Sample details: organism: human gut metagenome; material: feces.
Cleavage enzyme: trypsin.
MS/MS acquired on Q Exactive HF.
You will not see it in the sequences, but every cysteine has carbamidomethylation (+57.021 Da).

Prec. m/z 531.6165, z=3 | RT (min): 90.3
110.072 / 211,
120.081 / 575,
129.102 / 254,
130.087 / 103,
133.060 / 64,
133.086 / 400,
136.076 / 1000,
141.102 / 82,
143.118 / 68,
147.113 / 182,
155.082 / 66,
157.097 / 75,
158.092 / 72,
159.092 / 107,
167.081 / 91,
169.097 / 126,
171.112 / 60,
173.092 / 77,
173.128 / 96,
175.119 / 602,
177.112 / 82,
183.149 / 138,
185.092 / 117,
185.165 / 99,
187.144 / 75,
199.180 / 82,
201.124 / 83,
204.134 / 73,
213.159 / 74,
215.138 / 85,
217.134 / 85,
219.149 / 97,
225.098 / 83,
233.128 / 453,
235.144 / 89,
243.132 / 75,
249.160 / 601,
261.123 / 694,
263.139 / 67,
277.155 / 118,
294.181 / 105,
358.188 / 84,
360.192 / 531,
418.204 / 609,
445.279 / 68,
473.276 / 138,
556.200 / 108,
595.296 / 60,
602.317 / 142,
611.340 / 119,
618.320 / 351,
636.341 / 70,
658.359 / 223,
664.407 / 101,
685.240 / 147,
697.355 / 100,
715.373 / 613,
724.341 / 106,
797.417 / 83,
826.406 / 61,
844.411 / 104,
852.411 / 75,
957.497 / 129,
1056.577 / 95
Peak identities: 175.119 [y1], 418.204 [y4], 618.320 [y6], 715.373 [y7], 358.188 [y7(2+)], 844.411 [y8], 957.497 [y9], 1056.577 [y10], 277.155 [b2], 636.341 [b5], 158.092 [y1-NH3], 697.355 [y7-H2O], 826.406 [y8-H2O], 249.160 [a2], 360.192 [PYV internal], 473.276 [LPYV internal], 602.317 [PYVIE internal], 136.076 [imm Y]
Best hit: YLPYVIEPSLGADR
Estimated confidence: moderate, 65%
Close rivals: YIPYVIEPSLGADR (very low, 35%)
I/L variants: identical fragment masses.
Neutral mass: 1591.828 Da